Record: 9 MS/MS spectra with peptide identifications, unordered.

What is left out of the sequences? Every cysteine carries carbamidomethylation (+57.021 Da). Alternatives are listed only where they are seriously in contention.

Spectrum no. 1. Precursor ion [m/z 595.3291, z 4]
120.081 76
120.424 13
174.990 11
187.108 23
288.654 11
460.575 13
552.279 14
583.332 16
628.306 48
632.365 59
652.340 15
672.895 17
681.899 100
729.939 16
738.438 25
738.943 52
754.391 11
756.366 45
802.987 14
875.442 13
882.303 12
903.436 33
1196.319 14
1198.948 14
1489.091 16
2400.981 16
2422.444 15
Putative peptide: DRQIDQFLVVSRSVGTFARAL (strong, 90%)
PTMs: none | Observed mass: 2377.287 Da
Peak labels: y12++ (632.37) | y13++ (681.90) | y14++ (738.44) | b5 (628.31) | b6 (756.37) | b7 (903.44) | y13-H2O++ (672.90) | a7 (875.44) | int VS (187.11) | immonium F (120.08)

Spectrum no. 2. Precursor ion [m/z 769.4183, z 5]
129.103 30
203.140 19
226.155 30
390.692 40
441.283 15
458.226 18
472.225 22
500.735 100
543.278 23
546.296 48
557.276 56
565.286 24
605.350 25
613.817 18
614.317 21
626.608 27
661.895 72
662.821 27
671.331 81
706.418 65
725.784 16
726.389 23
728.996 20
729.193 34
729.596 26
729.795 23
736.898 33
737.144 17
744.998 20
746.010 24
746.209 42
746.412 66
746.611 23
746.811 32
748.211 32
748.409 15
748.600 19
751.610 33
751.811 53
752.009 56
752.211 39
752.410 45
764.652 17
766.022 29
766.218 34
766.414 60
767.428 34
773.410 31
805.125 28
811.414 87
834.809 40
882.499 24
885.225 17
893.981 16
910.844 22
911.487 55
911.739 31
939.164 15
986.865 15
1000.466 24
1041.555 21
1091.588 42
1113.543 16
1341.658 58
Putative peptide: DGRVHTNYGIIDPKTGKIDHVDPKTGKQEIKQAIA (strong, 90%)
PTMs: none | Observed mass: 3842.055 Da
Peak labels: y2 (203.14) | y13++ (706.42) | y23+++ (834.81) | y25+++ (910.84) | y34^5 (746.41) | b5 (565.29) | b7++ (390.69) | b8++ (472.23) | b9 (1000.47) | b9++ (500.74) | b10 (1113.54) | b10++ (557.28) | b11++ (613.82) | b12 (1341.66) | b12++ (671.33) | b22+++ (811.41) | b26+++ (939.16) | y8-H2O (882.50) | b12-NH3++ (662.82) | prec-NH3^5 (766.02) | int IKQA (441.28) | b11++ M+1 (614.32) | y34^5 M+1 (746.61) | y34^5 M+2 (746.81) | prec-NH3^5 M+1 (766.22) | prec-NH3^5 M+2 (766.41)

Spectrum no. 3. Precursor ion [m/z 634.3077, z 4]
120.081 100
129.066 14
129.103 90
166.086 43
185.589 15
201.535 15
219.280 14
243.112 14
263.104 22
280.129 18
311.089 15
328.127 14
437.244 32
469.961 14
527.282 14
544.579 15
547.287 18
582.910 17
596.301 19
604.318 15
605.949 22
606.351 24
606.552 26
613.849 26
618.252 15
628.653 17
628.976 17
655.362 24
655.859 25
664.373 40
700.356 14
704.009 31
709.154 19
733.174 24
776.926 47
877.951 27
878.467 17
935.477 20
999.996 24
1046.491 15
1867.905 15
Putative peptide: AKKKGDEKVNQTPQSDNEEQNF (strong, 90%)
PTMs: none | Observed mass: 2533.202 Da
Peak labels: y1 (166.09) | y2 (280.13) | b11++ (613.85) | b12++ (664.37) | b14++ (776.93) | b15+++ (547.29) | b16++ (877.95) | y2-NH3 (263.10) | b12-H2O++ (655.36) | b12-NH3++ (655.86) | immonium F (120.08)

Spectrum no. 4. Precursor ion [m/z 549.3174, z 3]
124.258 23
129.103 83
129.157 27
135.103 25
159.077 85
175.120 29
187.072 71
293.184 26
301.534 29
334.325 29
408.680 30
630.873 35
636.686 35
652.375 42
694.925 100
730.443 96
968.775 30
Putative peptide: DAAKIREPLYVSKR (strong, 90%)
PTMs: none | Observed mass: 1644.930 Da
Peak labels: y1 (175.12) | y5 (652.38) | y10++ (630.87) | y11++ (694.93) | y12++ (730.44) | b2 (187.07) | a2 (159.08)

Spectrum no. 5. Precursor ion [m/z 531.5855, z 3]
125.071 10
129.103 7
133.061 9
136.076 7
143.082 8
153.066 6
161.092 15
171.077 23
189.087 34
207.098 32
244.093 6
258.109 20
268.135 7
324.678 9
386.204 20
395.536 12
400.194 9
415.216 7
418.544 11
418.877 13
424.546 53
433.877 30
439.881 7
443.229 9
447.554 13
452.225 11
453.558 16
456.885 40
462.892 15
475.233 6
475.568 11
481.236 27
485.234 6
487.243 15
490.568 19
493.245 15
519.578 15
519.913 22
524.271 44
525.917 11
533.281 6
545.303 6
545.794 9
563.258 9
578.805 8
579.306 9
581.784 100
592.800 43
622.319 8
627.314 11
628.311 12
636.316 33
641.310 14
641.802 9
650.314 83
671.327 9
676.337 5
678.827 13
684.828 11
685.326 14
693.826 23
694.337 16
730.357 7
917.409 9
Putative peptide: DQRYITNRDHSTS (very strong, 99%)
PTMs: none | Observed mass: 1591.735 Da
Peak labels: y2 (207.10) | y8 (917.41) | y12+++ (493.25) | b2 (244.09) | b3 (400.19) | b4 (563.26) | b5 (676.34) | b8++ (524.27) | b9++ (581.78) | b10++ (650.31) | b11++ (693.83) | y2-H2O (189.09) | y12-H2O++ (730.36) | b10-H2O++ (641.31) | b10-NH3++ (641.80) | b11-H2O++ (684.83) | immonium Y (136.08) | b11-H2O++ M+1 (685.33)

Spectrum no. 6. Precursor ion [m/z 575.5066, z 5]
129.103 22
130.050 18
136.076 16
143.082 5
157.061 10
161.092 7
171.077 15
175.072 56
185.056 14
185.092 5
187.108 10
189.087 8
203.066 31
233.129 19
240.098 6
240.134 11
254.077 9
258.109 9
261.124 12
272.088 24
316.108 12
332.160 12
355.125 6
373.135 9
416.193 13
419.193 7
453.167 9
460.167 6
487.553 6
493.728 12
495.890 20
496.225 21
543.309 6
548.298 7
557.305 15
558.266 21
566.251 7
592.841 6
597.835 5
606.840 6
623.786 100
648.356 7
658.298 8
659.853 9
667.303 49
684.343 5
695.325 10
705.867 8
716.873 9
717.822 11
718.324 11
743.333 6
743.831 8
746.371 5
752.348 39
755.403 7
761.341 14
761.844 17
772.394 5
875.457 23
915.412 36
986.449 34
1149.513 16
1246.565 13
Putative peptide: DGINRQKTTVVTQNSVEKPVLLHHC (strong, 90%)
PTMs: only the fixed ones | Observed mass: 2872.497 Da
Peak labels: y2 (316.11) | y3 (453.17) | y4 (566.25) | y7 (875.46) | y11++ (659.85) | y12++ (716.87) | b6 (684.34) | b10++ (557.31) | b11++ (606.84) | y13-NH3++ (772.39) | b11-H2O++ (597.84) | b12-H2O++ (648.36)

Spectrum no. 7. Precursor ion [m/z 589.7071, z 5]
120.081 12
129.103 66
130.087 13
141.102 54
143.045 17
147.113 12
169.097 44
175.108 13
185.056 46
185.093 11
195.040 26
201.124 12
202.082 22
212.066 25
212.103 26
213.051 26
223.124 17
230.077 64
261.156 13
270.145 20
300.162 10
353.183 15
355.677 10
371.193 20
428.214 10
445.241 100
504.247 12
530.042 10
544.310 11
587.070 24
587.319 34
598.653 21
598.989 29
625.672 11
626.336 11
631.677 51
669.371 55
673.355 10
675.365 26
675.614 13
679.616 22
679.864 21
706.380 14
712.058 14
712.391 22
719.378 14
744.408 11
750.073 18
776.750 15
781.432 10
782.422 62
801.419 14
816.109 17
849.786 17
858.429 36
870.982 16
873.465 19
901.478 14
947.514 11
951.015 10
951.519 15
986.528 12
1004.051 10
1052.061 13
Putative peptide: DNPATTPNQLVLRHCIQKGGAEVPSNK (very strong, 99%)
PTMs: only the fixed ones | Observed mass: 2943.499 Da
Peak labels: y1 (147.11) | y2 (261.16) | y4 (445.24) | y4++ (223.12) | y5 (544.31) | y6 (673.36) | y8 (801.42) | y9 (858.43) | y10 (986.53) | y16+++ (598.65) | y17+++ (631.68) | y18+++ (669.37) | y19+++ (712.06) | y20+++ (750.07) | y21+++ (782.42) | y22+++ (816.11) | y23+++ (849.79) | y24+++ (873.47) | b2 (230.08) | y1-H2O (129.10) | y1-NH3 (130.09) | y4-NH3 (428.21) | b2-H2O (212.07) | b2-NH3 (213.05) | a2 (202.08) | int PA-CO (141.10) | int PA (169.10) | int PS (185.09) | int NP (212.10) | int PAT (270.15) | int PATT (371.19) | y16+++ M+1 (598.99) | y19+++ M+1 (712.39)

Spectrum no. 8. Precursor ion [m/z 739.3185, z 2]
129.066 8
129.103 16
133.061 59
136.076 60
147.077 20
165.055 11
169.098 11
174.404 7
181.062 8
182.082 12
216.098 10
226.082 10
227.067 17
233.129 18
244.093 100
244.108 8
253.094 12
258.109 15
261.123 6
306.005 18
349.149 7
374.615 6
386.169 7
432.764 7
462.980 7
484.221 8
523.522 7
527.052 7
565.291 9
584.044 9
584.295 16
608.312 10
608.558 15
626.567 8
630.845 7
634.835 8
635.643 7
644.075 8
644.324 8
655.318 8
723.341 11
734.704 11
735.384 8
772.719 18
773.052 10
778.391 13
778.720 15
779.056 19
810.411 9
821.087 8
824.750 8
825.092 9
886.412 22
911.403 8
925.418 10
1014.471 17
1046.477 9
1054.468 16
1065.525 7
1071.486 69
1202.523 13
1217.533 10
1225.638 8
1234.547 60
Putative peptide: DQYGQYRYQEGA (very strong, 99%)
PTMs: none | Observed mass: 1476.622 Da
Peak labels: y2 (147.08) | y6 (723.34) | y7 (886.41) | y8 (1014.47) | y9 (1071.49) | y10 (1234.55) | b2 (244.09) | b7 (911.40) | b9 (1202.52) | y2-H2O (129.07) | y3-H2O (258.11) | y4-H2O (386.17) | y9-NH3 (1054.47) | y10-NH3 (1217.53) | b2-H2O (226.08) | b2-NH3 (227.07) | a2 (216.10) | int QYG (349.15) | immonium Y (136.08)

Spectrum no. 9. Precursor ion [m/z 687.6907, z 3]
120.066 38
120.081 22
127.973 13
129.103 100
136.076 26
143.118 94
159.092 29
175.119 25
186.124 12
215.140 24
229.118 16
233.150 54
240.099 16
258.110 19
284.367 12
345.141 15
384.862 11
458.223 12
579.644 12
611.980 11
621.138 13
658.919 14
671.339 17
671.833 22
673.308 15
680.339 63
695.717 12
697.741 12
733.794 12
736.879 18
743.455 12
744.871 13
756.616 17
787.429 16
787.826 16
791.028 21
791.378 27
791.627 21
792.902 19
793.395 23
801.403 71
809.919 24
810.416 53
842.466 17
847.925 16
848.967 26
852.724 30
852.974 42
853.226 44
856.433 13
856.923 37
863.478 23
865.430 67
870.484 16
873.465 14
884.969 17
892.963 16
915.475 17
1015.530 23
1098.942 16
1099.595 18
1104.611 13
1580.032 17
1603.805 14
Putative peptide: DWNTRTKITQDLEQVIT (very strong, 99%)
PTMs: none | Observed mass: 2060.050 Da
Peak labels: y1 (120.07) | y2 (233.15) | b5 (673.31) | b8 (1015.53) | b11++ (680.34) | b12++ (736.88) | b13++ (801.40) | b14++ (865.43) | y2-H2O (215.14) | b11-H2O++ (671.34) | b14-H2O++ (856.43) | b14-NH3++ (856.92) | int TQD (345.14) | int ITQD (458.22) | immonium W (159.09)

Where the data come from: organism=Trichoplusia ni. Sample conditions: strain: High Five cells; material: purified recombinant human UBR4/KCMF1/CALM1 complex with copurified insect proteins; extract: HisTrap affinity and size-exclusion purification. Digested with Asp-N. Acquisition: HCD on Orbitrap Exploris 480.